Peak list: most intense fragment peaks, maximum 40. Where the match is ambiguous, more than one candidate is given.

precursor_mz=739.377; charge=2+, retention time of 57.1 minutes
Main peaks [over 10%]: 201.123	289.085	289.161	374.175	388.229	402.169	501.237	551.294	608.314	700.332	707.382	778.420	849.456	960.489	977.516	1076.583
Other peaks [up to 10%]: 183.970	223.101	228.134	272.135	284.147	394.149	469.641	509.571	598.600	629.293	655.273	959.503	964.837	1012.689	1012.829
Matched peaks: 289.161 = y2; 388.229 = y3; 551.294 = y4; 608.314 = y5; 707.382 = y6; 778.420 = y7; 849.456 = y8; 977.516 = y9; 1076.583 = y10; 289.085 = b2; 402.169 = b3; 501.237 = b4; 629.293 = b5; 700.332 = b6; 272.135 = y2-NH3; 960.489 = y9-NH3; 374.175 = a3; 228.134 = internal-VQ
Sequence: (ac)-MDIVQAAVGYVNR 99%
Calculated monoisotopic mass: 1476.7395 Da
Share of listed intensity explained: 88%
Cleavages seen: 10 of 12
Organism: Chaetomium thermophilum
Observed mass: 1476.739 Da
Stretches of unproven order: M1-D2, N12-R13

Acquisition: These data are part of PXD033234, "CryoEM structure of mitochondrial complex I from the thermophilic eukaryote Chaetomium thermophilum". The sample was sourced from Thermochaetoides thermophila. Conditions of this sample: material: purified mitochondrial complex I. The digesting enzyme was trypsin. The peptide ions were fragmented by HCD; the mass spectrometer was Orbitrap Fusion Lumos.